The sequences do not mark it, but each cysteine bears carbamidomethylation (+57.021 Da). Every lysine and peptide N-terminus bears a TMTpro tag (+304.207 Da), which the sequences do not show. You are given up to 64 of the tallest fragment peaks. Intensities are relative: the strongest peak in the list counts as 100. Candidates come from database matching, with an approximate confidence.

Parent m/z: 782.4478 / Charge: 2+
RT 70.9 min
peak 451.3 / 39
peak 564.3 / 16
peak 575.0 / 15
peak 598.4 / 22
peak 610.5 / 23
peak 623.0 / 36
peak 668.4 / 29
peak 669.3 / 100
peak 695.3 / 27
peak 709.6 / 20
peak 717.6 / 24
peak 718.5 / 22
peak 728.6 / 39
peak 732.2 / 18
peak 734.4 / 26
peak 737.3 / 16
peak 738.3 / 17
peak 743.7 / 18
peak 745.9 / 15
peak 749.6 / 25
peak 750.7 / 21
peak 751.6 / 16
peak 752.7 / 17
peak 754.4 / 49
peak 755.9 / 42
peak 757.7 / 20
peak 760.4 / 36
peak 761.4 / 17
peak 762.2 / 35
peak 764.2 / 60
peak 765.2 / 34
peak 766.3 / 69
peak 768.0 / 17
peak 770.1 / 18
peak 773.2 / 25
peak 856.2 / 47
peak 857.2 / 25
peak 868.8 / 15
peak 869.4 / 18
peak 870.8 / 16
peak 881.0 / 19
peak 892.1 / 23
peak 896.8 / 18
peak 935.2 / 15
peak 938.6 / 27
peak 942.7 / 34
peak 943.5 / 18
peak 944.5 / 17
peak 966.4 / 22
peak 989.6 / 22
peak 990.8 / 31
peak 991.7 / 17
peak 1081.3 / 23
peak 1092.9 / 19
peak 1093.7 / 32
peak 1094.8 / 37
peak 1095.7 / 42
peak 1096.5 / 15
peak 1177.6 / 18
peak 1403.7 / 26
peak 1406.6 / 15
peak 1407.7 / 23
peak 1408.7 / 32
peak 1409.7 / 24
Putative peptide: GAMMSIAFK
Confidence: good
Mass error: +0.0 ppm | Explained intensity: 21% | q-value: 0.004 | From protein: Replication factor C subunit 1 (RFC1, P35251) | Species: Homo sapiens | Precursor neutral mass: 1562.881 Da | Order not fixed by the main ion series: G1-M3, S5-I6
Peak identities: [(451.3, "y1"), (598.4, "y2"), (669.3, "y3"), (869.4, "y5"), (564.3, "b3"), (695.3, "b4"), (966.4, "b7"), (764.2, "b5-H2O"), (773.2, "precursor-H2O^2"), (765.2, "b5-H2O+i")]

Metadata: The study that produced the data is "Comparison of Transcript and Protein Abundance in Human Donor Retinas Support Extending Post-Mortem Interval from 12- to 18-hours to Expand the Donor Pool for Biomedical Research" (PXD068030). The sample originates from Homo sapiens. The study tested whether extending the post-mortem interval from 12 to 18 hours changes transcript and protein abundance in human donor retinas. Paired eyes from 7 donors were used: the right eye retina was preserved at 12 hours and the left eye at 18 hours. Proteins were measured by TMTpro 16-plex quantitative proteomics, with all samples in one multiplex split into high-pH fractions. The sample: material: retina (macular punch inferior to fovea); mixed in multiplex: post-mortem interval 12 h and 18 h, 7 donors; fraction: high pH fraction 35% acetonitrile. The enzyme used for digestion was trypsin. MS instrument: Orbitrap Eclipse | fragmentation: CID. MS2 resolution: low (0.5 m/z tolerance).